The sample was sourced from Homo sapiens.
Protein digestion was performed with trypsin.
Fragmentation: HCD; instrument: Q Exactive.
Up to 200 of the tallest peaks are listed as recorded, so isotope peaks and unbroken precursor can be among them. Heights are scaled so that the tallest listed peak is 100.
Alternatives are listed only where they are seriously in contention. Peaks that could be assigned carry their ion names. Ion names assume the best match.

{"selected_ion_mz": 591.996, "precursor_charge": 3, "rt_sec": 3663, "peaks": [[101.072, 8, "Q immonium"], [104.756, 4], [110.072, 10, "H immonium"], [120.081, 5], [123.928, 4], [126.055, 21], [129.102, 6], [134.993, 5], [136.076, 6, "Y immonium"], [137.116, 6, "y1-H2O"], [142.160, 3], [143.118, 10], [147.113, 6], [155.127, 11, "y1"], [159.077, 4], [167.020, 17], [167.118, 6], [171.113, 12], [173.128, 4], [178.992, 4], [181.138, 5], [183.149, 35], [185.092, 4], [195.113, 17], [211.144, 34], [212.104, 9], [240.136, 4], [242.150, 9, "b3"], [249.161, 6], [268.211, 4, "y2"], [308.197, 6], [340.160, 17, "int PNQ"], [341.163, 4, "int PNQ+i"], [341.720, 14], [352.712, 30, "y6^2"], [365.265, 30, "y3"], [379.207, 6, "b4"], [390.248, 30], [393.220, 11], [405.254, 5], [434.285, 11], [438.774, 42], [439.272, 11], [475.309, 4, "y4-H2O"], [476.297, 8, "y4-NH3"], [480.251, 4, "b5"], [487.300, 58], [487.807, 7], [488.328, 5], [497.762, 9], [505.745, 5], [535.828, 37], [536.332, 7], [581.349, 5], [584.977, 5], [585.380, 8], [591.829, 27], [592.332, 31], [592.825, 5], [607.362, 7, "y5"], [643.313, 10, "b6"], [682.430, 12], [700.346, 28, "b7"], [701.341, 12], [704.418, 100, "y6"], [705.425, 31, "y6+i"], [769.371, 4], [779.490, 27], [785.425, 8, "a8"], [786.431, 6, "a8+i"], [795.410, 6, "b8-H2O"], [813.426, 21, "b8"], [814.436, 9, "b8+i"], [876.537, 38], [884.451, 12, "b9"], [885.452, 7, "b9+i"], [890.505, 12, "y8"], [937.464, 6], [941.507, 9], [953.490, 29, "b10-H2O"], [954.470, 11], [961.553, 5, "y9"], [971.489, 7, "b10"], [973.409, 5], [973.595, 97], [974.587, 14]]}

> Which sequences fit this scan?
1. AAVHTYGIASVPNQPLK[Label:13C(6)15N(2)] [99%]